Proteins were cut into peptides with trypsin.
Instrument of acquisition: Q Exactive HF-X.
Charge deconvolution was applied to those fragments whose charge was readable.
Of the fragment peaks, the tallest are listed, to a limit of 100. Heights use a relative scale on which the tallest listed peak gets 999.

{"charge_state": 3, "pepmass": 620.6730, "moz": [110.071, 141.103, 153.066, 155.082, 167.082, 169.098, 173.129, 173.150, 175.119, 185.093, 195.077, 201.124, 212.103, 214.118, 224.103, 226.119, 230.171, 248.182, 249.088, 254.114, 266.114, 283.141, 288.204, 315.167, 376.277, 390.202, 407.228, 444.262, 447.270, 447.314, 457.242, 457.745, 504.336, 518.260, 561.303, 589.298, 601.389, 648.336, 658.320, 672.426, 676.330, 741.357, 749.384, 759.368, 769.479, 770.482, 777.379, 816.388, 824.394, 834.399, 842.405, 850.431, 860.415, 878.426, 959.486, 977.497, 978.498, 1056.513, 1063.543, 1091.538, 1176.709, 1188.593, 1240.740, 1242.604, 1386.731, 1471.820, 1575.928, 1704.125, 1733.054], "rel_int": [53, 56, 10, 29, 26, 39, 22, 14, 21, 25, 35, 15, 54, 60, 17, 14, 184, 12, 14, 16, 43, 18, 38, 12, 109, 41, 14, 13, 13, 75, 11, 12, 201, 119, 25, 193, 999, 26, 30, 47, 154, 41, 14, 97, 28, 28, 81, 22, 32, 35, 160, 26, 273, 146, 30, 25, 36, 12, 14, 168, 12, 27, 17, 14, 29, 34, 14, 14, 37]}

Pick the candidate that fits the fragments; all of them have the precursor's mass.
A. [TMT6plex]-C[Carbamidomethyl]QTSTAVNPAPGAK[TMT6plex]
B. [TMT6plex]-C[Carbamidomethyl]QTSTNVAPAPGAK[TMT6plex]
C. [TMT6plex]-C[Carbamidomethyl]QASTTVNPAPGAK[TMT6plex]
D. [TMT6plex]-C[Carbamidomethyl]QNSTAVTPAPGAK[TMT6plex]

Candidate C: [TMT6plex]-C[Carbamidomethyl]QASTTVNPAPGAK[TMT6plex].

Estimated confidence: 0.99
Fragment matches:
internal PA-CO 141.103
internal PG 155.082
internal PA 169.098
internal TV-CO 173.129
internal TV 201.124
internal NP 212.103
internal VN 214.118
internal APG 226.119
intact tag 230.171
internal NPA 283.141
internal TVN 315.167
y1 376.277
b1 390.202
y2 447.314
y3 504.336
b2 518.260
a3 561.303
b3 589.298
y4 601.389
a4 648.336
b4-H2O 658.320
y5 672.426
b4 676.330
a5 749.384
b5-H2O 759.368
y6 769.479
b5 777.379
a6 850.431
b6-H2O 860.415
b6 878.426
b7-H2O 959.486
b7 977.497
a8 1063.543
b8 1091.538
b9 1188.593
b10-NH3 1242.604